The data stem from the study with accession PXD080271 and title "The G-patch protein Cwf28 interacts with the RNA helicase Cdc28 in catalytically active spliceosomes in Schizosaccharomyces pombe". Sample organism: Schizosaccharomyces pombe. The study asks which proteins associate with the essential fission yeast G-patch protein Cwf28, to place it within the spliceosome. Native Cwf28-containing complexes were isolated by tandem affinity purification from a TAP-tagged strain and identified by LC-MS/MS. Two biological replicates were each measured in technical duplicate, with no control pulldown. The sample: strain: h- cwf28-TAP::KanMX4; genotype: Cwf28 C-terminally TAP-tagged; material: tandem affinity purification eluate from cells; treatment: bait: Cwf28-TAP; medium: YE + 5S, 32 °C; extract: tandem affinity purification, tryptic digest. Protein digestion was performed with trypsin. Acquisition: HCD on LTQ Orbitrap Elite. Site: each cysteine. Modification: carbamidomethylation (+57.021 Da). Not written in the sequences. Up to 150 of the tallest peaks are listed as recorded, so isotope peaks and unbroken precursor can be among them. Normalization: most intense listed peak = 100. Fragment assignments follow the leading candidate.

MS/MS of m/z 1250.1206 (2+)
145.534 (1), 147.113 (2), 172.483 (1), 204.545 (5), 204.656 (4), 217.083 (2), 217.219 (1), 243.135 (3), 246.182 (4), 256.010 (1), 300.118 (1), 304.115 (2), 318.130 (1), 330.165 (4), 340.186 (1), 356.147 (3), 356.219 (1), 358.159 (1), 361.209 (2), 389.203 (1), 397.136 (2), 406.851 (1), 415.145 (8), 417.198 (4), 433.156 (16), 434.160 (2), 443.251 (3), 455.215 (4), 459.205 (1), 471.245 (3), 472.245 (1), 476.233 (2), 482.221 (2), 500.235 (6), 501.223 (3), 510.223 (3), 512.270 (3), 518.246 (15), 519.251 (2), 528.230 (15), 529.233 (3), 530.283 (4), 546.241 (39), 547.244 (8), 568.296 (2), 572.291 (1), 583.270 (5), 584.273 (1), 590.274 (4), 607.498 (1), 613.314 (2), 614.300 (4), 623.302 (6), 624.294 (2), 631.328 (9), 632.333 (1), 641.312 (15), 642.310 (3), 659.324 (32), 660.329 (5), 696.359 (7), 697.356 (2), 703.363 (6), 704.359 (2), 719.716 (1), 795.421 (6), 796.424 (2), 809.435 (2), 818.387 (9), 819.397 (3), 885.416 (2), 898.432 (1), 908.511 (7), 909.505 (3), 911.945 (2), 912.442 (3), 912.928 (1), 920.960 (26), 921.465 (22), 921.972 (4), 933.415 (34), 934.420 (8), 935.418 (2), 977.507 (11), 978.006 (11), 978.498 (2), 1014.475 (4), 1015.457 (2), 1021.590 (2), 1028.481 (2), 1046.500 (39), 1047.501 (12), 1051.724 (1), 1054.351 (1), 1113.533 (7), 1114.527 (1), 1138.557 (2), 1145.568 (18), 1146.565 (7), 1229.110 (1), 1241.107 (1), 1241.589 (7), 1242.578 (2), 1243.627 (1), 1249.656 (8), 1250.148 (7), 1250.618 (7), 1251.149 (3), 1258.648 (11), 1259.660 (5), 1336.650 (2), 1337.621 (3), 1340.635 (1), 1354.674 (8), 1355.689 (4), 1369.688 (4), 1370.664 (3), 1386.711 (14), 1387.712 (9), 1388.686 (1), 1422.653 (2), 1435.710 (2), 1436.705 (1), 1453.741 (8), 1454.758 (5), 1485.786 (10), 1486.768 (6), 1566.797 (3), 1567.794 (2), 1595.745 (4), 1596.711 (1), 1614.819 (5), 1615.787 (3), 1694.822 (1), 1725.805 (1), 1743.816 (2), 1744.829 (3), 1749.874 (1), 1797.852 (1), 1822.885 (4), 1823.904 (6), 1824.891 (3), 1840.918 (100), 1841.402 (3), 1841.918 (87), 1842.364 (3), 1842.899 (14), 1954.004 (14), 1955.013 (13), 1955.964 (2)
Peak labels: 147.113 is y1+ +K | 246.182 is y2+ +V | 361.209 is y3+ +D | 476.233 is y4+ +D | 590.274 is y5+ +N | 703.363 is y6+ +L | 818.387 is y7+ +D | 933.415 is y8+ +N[Deamidated] | 1046.500 is y9+ +L | 1145.568 is y10+ +V | 1258.648 is y11+ +L | 1386.711 is y12+ +Q | 1485.786 is y13+ +V | 1614.819 is y14+ +E | 1840.918 is y16+ +PE | 920.960 is y16++ | 1954.004 is y17+ +L | 977.507 is y17++ | 217.083 is b2+ +ES | 318.130 is b3+ +T | 433.156 is b4+ +D | 546.241 is b5+ +I | 659.324 is b6+ +L | 885.416 is b8+ +PE | 1113.533 is b10+ +EV | 1241.589 is b11+ +Q | 1354.674 is b12+ +L | 1453.741 is b13+ +V | 459.205 is y4-NH3+ | 1028.481 is y9-H2O+ | 1369.688 is y12-NH3+ | 1823.904 is y16-NH3+ | 912.442 is y16-NH3++ | 300.118 is b3-H2O+ | 415.145 is b4-H2O+ | 528.230 is b5-H2O+ | 641.312 is b6-H2O+ | 1336.650 is b12-H2O+ | 518.246 is a5+ | 631.328 is a6+ | 1241.107 is precursor-H2O++ | 304.115 is internal-STD | 330.165 is internal-TDI | 340.186 is internal-LPE | 356.147 is internal-PEE | 358.159 is internal-EEV | 417.198 is internal-STDI | 443.251 is internal-TDIL | 455.215 is internal-PEEV | 583.270 is internal-PEEVQ | 696.359 is internal-PEEVQL | 434.160 is b4+ isotope | 519.251 is a5+ isotope | 529.233 is b5-H2O+ isotope | 547.244 is b5+ isotope | 584.273 is internal-PEEVQ isotope | 632.333 is a6+ isotope | 642.310 is b6-H2O+ isotope | 660.329 is b6+ isotope | 819.397 is y7+ isotope | 921.465 is y16++ isotope | 921.972 is y16++ 2nd isotope | 934.420 is y8+ isotope | 935.418 is y8+ 2nd isotope | 978.006 is y17++ isotope | 1047.501 is y9+ isotope | 1114.527 is b10+ isotope | 1146.565 is y10+ isotope | 1259.660 is y11+ isotope | 1355.689 is b12+ isotope | 1387.712 is y12+ isotope | 1841.918 is y16+ isotope | 1955.013 is y17+ isotope
Match: ESTDILPEEVQLVLN[Deamidated]DLNDDVK (prob. 0.99)
Chemical formula: C107H175N25O43
Calculated mass: 2498.2276 Da
Matched intensity: 78%
Cleavages seen: 19 of 21
Stretches of unproven order: E1-S2, P7-E8